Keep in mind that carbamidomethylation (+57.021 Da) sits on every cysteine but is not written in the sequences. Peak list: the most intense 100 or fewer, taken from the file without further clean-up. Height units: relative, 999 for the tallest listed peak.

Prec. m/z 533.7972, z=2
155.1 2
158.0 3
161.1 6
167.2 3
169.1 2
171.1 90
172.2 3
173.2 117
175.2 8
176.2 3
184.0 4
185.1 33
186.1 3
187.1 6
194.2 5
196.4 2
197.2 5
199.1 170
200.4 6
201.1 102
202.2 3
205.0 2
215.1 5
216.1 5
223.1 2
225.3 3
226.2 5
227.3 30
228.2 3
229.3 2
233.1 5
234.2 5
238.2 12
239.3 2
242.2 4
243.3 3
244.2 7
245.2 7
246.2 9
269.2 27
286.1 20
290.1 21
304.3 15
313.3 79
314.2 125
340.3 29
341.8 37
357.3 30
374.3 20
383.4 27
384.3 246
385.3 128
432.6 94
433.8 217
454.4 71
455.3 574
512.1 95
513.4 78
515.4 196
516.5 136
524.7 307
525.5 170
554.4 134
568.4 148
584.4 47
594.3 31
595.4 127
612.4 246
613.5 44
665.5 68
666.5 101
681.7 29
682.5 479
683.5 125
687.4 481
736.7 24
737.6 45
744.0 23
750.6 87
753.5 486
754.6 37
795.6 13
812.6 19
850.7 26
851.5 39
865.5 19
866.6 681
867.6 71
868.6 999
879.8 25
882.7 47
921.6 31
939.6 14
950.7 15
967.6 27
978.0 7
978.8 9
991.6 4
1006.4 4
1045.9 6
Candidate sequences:
* VVDANIAAQR(+10) [confident]
Molecular formula: C38[13C]6H77N11[15N]4O15
Calculated monoisotopic mass: 1065.5806 Da
Error: -0.7 ppm
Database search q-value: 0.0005
Source protein: Flotillin-like protein FloA (floA, A6QHB6)
Protein positions: 89-98
Taxon: Staphylococcus aureus
Residues whose order the peaks leave open: none
Fragment ions: 171.1 -> a_2, 185.1 -> y_1, 199.1 -> b_2, 313.3 -> y_2, 314.2 -> b_3, 341.8 -> y_6(2+), 357.3 -> a_4, 384.3 -> y_3, 385.3 -> b_4, 455.3 -> y_4, 524.7 -> parent-H2O(2+), 568.4 -> y_5, 584.4 -> a_6, 594.3 -> b_6-H2O, 595.4 -> b_6-NH3, 612.4 -> b_6, 613.5 -> b_6 M+1, 666.5 -> b_7-NH3, 682.5 -> y_6, 683.5 -> b_7, 737.6 -> b_8-NH3, 753.5 -> y_7, 754.6 -> y_7 M+1, 850.7 -> y_8-H2O, 851.5 -> y_8-NH3, 868.6 -> y_8, 882.7 -> b_9, 967.6 -> y_9

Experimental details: Sample origin: Staphylococcus aureus subsp. aureus str. Newman. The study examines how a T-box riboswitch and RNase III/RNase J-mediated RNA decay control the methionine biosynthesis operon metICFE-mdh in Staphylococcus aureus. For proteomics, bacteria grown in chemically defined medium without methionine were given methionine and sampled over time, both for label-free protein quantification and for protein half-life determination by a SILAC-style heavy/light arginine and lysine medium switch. The peptides come from proteins digested with trypsin. Fragments were measured at unit resolution, so match them within 0.5 m/z.